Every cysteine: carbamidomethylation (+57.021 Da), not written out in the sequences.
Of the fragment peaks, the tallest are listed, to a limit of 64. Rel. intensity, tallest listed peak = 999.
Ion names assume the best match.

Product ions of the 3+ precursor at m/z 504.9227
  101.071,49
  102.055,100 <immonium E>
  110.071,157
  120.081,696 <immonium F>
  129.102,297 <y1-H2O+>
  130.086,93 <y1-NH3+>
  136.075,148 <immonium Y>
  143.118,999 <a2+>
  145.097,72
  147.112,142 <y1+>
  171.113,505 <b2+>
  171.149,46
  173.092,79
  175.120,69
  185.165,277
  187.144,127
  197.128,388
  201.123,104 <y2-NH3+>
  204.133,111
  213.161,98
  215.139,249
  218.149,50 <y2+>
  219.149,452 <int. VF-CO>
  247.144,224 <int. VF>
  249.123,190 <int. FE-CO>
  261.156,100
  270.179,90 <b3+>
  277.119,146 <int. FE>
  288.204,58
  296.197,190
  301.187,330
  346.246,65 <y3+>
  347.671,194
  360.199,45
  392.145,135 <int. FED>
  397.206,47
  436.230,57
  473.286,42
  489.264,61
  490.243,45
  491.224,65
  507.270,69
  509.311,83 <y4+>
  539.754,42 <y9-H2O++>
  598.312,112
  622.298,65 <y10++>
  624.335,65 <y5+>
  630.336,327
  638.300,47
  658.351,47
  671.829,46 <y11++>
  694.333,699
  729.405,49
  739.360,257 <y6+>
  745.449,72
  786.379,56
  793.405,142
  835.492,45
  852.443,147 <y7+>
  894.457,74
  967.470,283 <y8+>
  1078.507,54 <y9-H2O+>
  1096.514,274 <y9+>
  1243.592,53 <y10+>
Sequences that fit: {"AVVFEDIDDYKAK": "99%"}
Modified residues: none
Share of listed intensity explained: 55%
Bonds covered: 11 of 12
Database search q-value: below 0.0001
Residues whose order the peaks leave open: A1-V2

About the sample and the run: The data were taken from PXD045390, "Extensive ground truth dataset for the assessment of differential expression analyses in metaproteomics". Digestion was done with trypsin. Data were collected with HCD fragmentation on Orbitrap Exploris 480.